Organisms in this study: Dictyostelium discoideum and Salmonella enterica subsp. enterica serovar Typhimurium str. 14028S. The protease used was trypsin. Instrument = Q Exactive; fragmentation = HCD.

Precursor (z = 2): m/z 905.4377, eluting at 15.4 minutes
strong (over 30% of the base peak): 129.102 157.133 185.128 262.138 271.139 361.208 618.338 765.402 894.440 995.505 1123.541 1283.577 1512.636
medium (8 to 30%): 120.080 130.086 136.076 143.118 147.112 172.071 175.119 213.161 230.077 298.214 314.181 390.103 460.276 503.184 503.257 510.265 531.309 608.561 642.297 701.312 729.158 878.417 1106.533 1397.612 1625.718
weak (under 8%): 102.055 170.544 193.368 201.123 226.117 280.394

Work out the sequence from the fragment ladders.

For the precursor at m/z 905.4377 in charge state 2+, the neutral mass is 1808.861 Da.

y series, read from the C-terminus, beginning at water plus a proton (19.018):
y1 147.112: +128.094 = K
y2 262.138: +115.026 = D
y3 361.208: +99.070 = V
y4 460.276: +99.068 = V
y5 531.309: +71.033 = A
y6 618.338: +87.029 = S
y7 765.402: +147.064 = F
y8 894.440: +129.038 = E
y9 995.505: +101.065 = T
y11 1283.577: +288.072 = a gap (could be C(+57.02) + Q, in either order)
y12 1397.612: +114.035 = N
y13 1512.636: +115.024 = D
y14 1625.718: +113.082 = L/I
Interval from the last y ion to the full peptide (MH+): 184.15 = a gap that this step does not resolve

b series from the N-terminal end, starting value H+ (1.007):
b2 185.128: +184.121 = a gap (could be A + L/I, in either order)
b3 298.214: +113.086 = L/I

Combined: [184.121 Da]LDN[288.072 Da]TEFSAVVDK. These steps give only the mass of each gap. L is written for L/I.

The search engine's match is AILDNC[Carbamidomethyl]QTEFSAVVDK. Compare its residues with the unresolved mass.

The gap of 184.121 is AI, calculated 184.121.
The gap of 288.072 is C[Carbamidomethyl]Q, calculated 288.089.
The peptide's calculated mass is 1808.861 Da.

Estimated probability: 99%
Ions assigned:
102.055  immonium E
120.080  immonium F
129.102  y1-H2O
130.086  y1-NH3
147.112  y1
157.133  a2
185.128  b2
230.077  int DN
262.138  y2
298.214  b3
361.208  y3
390.103  int DNC[Carbamidomethyl]
460.276  y4
503.184  int LDNC[Carbamidomethyl]
510.265  b5-NH3
531.309  y5
618.338  y6
642.297  y11++
765.402  y7
894.440  y8
995.505  y9
1106.533  y10-NH3
1123.541  y10
1283.577  y11
1397.612  y12
1512.636  y13
1625.718  y14